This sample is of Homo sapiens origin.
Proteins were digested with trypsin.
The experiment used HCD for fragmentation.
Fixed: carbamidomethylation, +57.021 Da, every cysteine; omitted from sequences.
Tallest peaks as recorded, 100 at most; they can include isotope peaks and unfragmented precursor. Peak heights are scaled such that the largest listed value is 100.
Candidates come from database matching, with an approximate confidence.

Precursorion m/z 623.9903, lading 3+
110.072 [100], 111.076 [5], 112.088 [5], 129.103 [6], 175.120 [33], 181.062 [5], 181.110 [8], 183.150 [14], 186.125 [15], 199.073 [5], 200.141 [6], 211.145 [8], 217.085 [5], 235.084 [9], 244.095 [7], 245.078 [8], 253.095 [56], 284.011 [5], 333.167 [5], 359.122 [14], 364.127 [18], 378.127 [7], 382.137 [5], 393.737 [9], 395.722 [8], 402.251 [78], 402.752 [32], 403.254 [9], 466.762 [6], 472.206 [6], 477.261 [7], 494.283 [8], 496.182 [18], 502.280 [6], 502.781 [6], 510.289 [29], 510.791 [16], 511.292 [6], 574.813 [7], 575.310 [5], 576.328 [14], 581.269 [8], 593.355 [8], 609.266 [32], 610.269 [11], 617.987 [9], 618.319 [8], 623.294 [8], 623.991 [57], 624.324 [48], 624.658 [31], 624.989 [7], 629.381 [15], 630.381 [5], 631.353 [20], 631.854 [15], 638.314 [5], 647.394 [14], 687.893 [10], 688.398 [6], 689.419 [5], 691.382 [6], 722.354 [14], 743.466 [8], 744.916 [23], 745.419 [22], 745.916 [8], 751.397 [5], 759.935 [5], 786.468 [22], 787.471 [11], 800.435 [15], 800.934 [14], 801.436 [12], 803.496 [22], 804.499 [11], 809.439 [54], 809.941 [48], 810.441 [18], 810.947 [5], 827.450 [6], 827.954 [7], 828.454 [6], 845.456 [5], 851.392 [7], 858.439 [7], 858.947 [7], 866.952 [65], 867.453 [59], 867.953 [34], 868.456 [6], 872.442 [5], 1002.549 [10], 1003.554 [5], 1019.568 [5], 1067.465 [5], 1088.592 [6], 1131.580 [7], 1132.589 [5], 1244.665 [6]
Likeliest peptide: HDENILESEPIVYRR
Estimated probability: 99%
Modified residues: none | Chemical formula: C81H128N24O27 | Calculated monoisotopic mass: 1868.9381 Da | Precursor error: +5.9 ppm | Matched intensity: 89% | Backbone bonds with an ion: 11 of 14 | Protein match: Enhancer of mRNA-decapping protein 3 (EDC3, Q96F86) | Position in protein: 246-260 | Species: Homo sapiens | Observed mass: 1868.949 Da | Residues whose order the peaks leave open: S8-E9, P10-I11, Y13-R14
What each peak is:
110.072 H immonium
111.076 H immonium iso1
112.088 R-NH3 immonium
175.120 y1
183.150 internal PI-CO
199.073 internal ES-H2O
211.145 internal PI
217.085 internal ES
235.084 b2-H2O
244.095 internal EN
245.078 internal DE
253.095 b2
359.122 internal DEN
364.127 b3-H2O
382.137 b3
393.737 y6-NH3^2
402.251 y6^2
402.752 y6^2 iso1
403.254 y6^2 iso2
472.206 internal DENI
477.261 y3-NH3
494.283 y3
496.182 b4
510.289 y8^2
510.791 y8^2 iso1
511.292 y8^2 iso2
574.813 y9^2
575.310 y9^2 iso1
576.328 y4-NH3
581.269 a5
593.355 y4
609.266 b5
610.269 b5 iso1
617.987 prec-H2O^3
618.319 prec-H2O^3 iso1
623.991 prec^3
624.324 prec^3 iso1
624.658 prec^3 iso2
624.989 prec^3 iso3
629.381 internal PIVYR
630.381 internal PIVYR iso1
631.353 y10^2
631.854 y10^2 iso1
687.893 y11^2
688.398 y11^2 iso1
689.419 y5-NH3
722.354 b6
744.916 y12^2
745.419 y12^2 iso1
745.916 y12^2 iso2
786.468 y6-NH3
787.471 y6-NH3 iso1
800.435 y13-H2O^2
800.934 y13-H2O^2 iso1
801.436 y13-H2O^2 iso2
803.496 y6
804.499 y6 iso1
809.439 y13^2
809.941 y13^2 iso1
810.441 y13^2 iso2
810.947 y13^2 iso3
851.392 b7
858.439 y14-NH3^2
858.947 y14-NH3^2 iso1
866.952 y14^2
867.453 y14^2 iso1
867.953 y14^2 iso2
868.456 y14^2 iso3
1002.549 y8-NH3
1003.554 y8-NH3 iso1
1019.568 y8
1067.465 b9
1131.580 y9-NH3
1132.589 y9-NH3 iso1
1244.665 y10-NH3